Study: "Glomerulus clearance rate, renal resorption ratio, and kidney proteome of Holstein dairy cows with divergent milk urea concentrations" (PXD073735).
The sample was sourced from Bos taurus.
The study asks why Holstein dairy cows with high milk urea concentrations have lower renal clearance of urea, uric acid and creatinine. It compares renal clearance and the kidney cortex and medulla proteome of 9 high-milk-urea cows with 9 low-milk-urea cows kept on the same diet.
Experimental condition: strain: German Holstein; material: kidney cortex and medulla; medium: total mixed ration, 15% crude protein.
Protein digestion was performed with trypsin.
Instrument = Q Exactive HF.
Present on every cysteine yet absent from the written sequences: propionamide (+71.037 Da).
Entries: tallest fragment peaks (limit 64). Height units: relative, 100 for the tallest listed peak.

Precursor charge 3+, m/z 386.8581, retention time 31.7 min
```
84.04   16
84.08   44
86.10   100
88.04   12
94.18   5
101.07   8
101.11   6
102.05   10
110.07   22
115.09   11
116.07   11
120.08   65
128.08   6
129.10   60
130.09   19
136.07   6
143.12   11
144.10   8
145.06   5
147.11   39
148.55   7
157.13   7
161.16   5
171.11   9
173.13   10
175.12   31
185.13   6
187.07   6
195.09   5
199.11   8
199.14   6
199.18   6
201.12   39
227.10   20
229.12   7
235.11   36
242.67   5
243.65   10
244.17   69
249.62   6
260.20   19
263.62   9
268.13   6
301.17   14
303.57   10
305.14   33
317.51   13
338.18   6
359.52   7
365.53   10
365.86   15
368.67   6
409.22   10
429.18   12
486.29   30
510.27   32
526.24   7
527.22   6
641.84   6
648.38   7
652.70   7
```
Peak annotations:
y1 +K 147.11
y2 +L 260.20
y4 +PE 486.29
y4^2 243.65
b2 +SG 145.06
b4 +HF 429.18
b5 +P 526.24
b5^2 263.62
y1-H2O 129.10
y1-NH3 130.09
p-CH4SO^3 365.53
imm(E-H2O) 84.04
imm(K-NH3) 84.08
imm(L/I) 86.10
imm(K) 101.11
imm(E) 102.05
imm(H) 110.07
imm(F) 120.08
Peptide call: SGHFPM[+15.9949]PELK
Match confidence: confident
Mods: oxidation on M6 | Monoisotopic mass: 1157.5539 Da | Intensity explained: 47% | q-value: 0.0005 | From protein: Integrin alpha-1 (ITGA1, F1MMN6) | Protein positions: 991-1000 | Neutral mass: 1157.552 Da